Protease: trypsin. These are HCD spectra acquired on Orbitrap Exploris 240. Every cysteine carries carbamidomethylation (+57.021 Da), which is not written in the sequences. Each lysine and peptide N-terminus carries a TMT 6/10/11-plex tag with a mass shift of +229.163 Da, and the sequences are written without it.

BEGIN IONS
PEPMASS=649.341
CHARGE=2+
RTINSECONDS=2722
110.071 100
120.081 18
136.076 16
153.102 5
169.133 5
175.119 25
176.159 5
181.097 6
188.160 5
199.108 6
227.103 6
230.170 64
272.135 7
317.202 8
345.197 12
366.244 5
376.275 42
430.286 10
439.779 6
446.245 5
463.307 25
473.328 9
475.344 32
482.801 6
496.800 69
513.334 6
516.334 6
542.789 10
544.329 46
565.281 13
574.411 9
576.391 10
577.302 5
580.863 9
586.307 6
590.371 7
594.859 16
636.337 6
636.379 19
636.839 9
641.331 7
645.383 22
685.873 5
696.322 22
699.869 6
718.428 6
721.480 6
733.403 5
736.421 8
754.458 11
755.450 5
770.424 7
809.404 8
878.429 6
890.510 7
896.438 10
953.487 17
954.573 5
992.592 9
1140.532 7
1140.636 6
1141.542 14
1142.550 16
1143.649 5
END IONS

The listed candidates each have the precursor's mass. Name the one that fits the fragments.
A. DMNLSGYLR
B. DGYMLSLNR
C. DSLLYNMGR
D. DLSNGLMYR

Candidate B, DGYMLSLNR. Per candidate, the matched b and y ions number 3 for A, 8 for B, 3 for C and 3 for D.

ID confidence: 0.99
Peak assignments: 175.119 is y1 | 733.403 is y6 | 953.487 is y8 | 345.197 is b1 | 565.281 is b3 | 696.322 is b4 | 809.404 is b5 | 896.438 is b6 | 272.135 is y2-17 | 878.429 is b6-18 | 317.202 is a1 | 136.076 is imm Y | 230.170 is intact tag